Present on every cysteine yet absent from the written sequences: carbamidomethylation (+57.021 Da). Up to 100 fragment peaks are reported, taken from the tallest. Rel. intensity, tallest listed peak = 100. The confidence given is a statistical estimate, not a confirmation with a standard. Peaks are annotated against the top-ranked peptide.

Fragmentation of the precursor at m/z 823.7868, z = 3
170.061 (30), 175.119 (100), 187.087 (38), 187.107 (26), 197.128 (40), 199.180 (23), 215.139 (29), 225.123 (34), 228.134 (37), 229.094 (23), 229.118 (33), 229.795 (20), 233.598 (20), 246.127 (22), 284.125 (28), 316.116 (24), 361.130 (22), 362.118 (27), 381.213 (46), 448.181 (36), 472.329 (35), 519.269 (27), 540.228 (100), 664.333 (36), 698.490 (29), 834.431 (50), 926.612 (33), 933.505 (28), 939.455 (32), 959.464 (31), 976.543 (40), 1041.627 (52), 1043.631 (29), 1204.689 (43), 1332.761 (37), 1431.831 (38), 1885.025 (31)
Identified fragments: 175.119 = y1, 472.329 = y4, 698.490 = y6, 926.612 = y8, 1041.627 = y9, 1204.689 = y10, 1332.761 = y11, 1431.831 = y12, 1885.025 = y17, 939.455 = b10, 187.087 = b2-18, 664.333 = b7-18, 284.125 = int PAD, 381.213 = int PPSV
Call: GFPPSVPADAVVQYDVELIALIR
Assignment confidence: 0.90
Calculated mass: 2468.3315 Da
Mass error: +2.9 ppm
Intensity explained: 43%
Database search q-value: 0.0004
From protein: Peptidyl-prolyl cis-trans isomerase FKBP11 (FKBP11, Q9NYL4)
Residues: 123-145
Species: Homo sapiens
Order not shown by the fragments: G1-V6, P7-A10, V16-E17, A20-I22

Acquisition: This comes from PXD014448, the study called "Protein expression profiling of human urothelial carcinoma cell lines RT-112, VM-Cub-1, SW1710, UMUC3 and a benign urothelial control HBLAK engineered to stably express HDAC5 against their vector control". The sample under study is from Homo sapiens. Recorded for this sample: strain: SW1710; material: cultured cells; genotype: empty vector control; health: urothelial carcinoma; medium: DMEM GlutaMAX with 10% fetal calf serum. Protein digestion was performed with trypsin. Peptides were fragmented with HCD and the spectra were recorded on Q Exactive.